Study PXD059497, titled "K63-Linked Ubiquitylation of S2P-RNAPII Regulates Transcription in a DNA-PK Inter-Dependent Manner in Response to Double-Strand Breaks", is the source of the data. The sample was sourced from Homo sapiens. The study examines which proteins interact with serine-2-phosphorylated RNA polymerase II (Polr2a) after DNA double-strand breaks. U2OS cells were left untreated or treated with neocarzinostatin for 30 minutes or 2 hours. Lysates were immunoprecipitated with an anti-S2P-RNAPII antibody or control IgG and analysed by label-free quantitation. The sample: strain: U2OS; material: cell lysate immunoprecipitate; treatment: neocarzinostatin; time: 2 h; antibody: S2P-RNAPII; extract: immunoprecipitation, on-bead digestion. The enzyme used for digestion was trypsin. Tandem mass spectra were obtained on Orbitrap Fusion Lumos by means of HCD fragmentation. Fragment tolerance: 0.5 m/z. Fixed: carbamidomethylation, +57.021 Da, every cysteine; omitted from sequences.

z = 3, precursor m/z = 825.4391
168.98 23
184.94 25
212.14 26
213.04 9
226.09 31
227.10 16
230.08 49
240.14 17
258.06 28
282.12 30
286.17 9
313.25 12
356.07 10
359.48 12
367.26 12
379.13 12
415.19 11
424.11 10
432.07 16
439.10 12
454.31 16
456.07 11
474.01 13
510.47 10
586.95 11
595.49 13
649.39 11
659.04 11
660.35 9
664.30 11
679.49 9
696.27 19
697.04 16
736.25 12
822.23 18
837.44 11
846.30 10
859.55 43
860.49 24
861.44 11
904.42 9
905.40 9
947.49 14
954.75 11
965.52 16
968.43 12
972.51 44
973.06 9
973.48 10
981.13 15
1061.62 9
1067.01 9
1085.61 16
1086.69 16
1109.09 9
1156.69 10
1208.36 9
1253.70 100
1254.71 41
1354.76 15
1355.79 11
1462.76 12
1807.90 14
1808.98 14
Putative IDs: {"QEPSPKPNNKTPAILYTYSGLR": "very high, 99%"}
Mods: none; Chemical formula: C111H176N30O34; Calculated mass: 2473.2965 Da; Mass error: -0.4 ppm; Intensity explained: 46%; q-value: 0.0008; Taxon: Homo sapiens; Stretches of unproven order: Q1-E2, P3-P5, P7-K10, T17-R22
Fragment annotation: a2 = 230.08; b2-H2O = 240.14; b2 = 258.06; y4-NH3 = 415.19; b4-H2O = 424.11; b6-H2O = 649.39; y6 = 696.27; y7 = 859.55; y7 13C = 860.49; y16^2+ = 904.42; y17^2+ = 968.43; y8 = 972.51; y9 = 1085.61; y20^2+ = 1109.09; y10 = 1156.69; y11 = 1253.70; y11 13C = 1254.71; y12 = 1354.76; y12 13C = 1355.79; y16 = 1807.90; y16 13C = 1808.98